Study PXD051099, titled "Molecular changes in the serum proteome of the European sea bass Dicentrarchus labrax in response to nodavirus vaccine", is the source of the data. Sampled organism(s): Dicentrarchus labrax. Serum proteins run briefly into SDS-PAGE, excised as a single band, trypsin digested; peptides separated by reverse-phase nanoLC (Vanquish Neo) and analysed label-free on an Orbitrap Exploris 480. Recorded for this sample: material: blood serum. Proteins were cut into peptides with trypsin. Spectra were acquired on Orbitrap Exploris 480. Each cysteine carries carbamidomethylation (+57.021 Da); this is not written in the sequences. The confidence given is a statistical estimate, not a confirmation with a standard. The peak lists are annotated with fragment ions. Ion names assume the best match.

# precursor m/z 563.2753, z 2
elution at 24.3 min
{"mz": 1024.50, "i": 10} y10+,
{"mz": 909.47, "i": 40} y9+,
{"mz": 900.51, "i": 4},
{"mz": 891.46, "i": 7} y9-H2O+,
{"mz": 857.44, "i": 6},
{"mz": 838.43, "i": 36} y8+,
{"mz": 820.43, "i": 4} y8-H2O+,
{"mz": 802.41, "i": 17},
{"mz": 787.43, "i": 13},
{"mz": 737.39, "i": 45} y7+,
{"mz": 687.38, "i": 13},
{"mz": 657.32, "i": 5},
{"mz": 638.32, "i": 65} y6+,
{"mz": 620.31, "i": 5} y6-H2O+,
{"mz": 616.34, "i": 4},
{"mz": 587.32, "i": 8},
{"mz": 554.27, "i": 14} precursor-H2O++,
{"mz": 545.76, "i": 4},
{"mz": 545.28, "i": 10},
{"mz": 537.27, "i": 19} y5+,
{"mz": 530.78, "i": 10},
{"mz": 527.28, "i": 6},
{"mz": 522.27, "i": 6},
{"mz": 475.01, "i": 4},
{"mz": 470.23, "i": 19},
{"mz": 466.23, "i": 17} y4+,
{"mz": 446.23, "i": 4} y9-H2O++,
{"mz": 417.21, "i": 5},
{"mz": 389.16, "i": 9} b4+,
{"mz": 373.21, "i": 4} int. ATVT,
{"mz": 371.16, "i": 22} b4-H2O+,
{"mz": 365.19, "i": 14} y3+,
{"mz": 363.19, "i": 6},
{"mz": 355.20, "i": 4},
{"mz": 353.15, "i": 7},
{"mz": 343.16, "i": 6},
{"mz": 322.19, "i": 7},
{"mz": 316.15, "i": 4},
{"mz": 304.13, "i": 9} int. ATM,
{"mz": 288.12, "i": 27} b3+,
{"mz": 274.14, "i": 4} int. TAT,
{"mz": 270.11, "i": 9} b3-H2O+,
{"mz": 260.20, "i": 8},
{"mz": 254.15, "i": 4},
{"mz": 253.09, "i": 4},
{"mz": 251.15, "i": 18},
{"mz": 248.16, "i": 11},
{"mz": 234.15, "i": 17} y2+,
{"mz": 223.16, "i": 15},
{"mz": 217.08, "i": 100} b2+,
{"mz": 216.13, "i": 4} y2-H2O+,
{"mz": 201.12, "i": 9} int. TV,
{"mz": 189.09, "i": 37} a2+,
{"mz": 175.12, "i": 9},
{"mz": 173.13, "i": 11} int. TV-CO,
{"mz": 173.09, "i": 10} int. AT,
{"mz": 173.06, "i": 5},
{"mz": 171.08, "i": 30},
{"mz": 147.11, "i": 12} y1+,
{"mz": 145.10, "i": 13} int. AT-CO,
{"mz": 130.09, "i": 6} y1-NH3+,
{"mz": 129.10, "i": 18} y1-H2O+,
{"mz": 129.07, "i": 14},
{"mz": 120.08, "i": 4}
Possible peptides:
1. TDATVTATMSK | firm
Molecular formula: C45H80N12O19S | Calculated mass: 1124.5383 Da | Mass error: -2.0 ppm | Matched intensity: 67% | Bond coverage: 10 of 10 | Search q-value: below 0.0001 | Protein: Vitellogenin domain-containing protein (pum2, A0A8C4GTF6) | Location: 1078-1088 | Protein's organism: Dicentrarchus labrax | Neutral mass: 1124.536 Da | Order taken from the database: none